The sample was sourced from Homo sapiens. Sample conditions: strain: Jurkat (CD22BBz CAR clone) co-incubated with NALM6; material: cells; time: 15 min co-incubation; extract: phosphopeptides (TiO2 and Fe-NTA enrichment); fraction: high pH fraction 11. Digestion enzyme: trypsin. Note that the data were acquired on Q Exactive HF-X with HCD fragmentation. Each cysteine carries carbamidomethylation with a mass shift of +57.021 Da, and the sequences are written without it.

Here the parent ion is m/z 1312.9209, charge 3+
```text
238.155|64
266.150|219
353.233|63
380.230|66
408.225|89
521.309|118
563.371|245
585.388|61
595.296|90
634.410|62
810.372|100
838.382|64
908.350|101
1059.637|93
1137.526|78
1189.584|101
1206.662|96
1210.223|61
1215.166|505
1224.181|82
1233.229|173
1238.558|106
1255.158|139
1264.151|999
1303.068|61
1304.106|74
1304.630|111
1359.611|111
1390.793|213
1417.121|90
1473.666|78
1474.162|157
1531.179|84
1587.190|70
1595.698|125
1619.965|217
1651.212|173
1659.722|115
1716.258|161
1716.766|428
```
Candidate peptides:
1) AAS(+79.97)PVLQEDIDIEGVQSEGQDNGAEDSGDTEDELR(+6.02)R(+6.02)	probable
Modified residues: phosphorylation on S3, a heavy SILAC label on R35 and a heavy SILAC label on R36
Elemental formula: C142[13C]12H247N46O72P
Calculated mass: 3935.7221 Da
Error: +4.8 ppm
Cleavages seen: 12 of 35
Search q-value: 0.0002
Organism: Homo sapiens
Stretches of unproven order: A1-V5, G14-D21, N22-D26, S27-D32, E33-R36
Peaks accounted for:
408.225,b5-H3PO4
521.309,b6-H3PO4
585.388,y4
595.296,y10²⁺
838.382,y15²⁺
1189.584,y10
1238.558,y23²⁺
1303.068,y24²⁺
1359.611,y25²⁺
1417.121,y26²⁺
1473.666,y27²⁺
1474.162,y27²⁺+i
1531.179,y28²⁺
1587.190,y29-NH3²⁺
1595.698,y29²⁺
1651.212,y30-NH3²⁺
1659.722,y30²⁺
1716.258,y31²⁺
1716.766,y31²⁺+i